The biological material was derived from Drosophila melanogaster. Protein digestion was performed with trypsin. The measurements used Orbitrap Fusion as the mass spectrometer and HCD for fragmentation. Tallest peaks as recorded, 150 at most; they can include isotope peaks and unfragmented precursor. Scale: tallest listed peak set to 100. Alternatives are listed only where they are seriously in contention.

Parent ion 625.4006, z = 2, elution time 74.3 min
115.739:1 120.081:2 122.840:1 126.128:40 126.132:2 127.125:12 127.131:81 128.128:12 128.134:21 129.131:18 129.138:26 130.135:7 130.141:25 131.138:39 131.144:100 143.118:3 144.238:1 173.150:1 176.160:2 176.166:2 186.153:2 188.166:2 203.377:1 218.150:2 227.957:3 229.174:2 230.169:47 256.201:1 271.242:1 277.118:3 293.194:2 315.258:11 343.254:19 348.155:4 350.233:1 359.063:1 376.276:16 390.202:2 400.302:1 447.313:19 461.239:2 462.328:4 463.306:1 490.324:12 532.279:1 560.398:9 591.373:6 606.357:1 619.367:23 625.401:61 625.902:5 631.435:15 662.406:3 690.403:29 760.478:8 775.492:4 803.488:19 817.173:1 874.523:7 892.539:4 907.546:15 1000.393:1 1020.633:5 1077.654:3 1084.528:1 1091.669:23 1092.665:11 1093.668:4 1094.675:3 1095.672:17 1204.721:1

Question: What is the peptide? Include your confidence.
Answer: [+229.1629]-LFEAIAK[+229.1629]
Reliability: 0.99

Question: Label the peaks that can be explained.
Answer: imm(F) at 120.08 | reporter at 126.13 | reporter at 126.13 | reporter at 127.13 | reporter at 127.13 | reporter at 128.13 | reporter at 128.13 | reporter at 129.13 | reporter at 129.14 | reporter at 130.14 | reporter at 130.14 | reporter at 131.14 | reporter at 131.14 | tag ion at 230.17 | internal FE at 277.12 | a1 at 315.26 | b1 at 343.25 | internal FEA at 348.16 | y1 at 376.28 | y2 at 447.31 | internal FEAI at 461.24 | a2 at 462.33 | b2 at 490.32 | y3 at 560.40 | a3 at 591.37 | b3 at 619.37 | p++ at 625.40 | p++ isotope at 625.90 | y4 at 631.44 | a4 at 662.41 | b4 at 690.40 | y5 at 760.48 | a5 at 775.49 | b5 at 803.49 | b6 at 874.52 | y6 at 907.55

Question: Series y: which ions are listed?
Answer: y1, y2, y3, y4, y5 and y6.